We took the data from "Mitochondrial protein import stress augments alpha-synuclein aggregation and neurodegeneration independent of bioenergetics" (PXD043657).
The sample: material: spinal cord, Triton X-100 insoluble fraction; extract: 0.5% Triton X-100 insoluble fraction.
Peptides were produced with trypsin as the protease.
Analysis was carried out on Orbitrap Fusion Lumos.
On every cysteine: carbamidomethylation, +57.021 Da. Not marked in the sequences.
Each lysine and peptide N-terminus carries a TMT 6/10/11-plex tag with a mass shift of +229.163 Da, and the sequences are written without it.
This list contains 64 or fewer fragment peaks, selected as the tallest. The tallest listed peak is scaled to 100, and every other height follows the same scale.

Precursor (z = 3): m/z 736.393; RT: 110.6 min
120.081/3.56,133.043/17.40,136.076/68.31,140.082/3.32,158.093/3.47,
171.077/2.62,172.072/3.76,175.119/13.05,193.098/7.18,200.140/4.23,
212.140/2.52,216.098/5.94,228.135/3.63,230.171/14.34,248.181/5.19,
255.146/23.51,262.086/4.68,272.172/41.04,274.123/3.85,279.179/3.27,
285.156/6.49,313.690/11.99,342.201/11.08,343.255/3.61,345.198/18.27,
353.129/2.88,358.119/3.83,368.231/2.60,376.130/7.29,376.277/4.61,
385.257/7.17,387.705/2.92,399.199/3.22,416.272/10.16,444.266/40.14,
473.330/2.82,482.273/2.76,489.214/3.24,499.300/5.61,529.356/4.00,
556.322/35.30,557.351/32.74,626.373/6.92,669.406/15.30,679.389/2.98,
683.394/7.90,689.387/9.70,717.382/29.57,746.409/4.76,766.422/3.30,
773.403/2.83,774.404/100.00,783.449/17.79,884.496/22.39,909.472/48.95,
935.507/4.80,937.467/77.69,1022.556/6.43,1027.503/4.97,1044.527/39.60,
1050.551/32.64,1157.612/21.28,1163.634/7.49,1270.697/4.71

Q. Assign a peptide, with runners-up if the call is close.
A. DVLCGYLLCTNIGNIPR (99%)

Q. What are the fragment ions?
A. 133.043: immonium C(cam), 136.076: immonium Y, 158.093: y1-NH3, 172.072: int. GN, 175.119: y1, 200.140: int. NI-CO, 216.098: int. TN, 228.135: int. NI, 230.171: intact tag, 255.146: y2-NH3, 262.086: int. CT, 272.172: y2, 274.123: int. LC, 285.156: int. NIG, 345.198: b1, 358.119: int. CTN-H2O, 368.231: y3-NH3, 376.130: int. CTN, 385.257: y3, 399.199: int. NIGN, 416.272: a2, 444.266: b2, 482.273: y4-NH3, 489.214: int. LCTN, 499.300: y4, 529.356: a3, 556.322: y5, 557.351: b3, 669.406: y6, 689.387: a4, 717.382: b4, 746.409: a5, 766.422: y7-NH3, 774.404: b5, 783.449: y7, 884.496: y8, 909.472: a6, 937.467: b6, 1022.556: a7, 1027.503: y9-NH3, 1044.527: y9, 1050.551: b7, 1157.612: y10, 1163.634: b8, 1270.697: y11

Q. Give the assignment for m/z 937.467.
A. For m/z 937.467, the assignment is b6: the first 6 residues (DVLCGY), charge 1+.

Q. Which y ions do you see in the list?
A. y1, y2, y3, y4, y5, y6, y7, y8, y9, y10 and y11.

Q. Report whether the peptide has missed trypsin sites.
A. None present.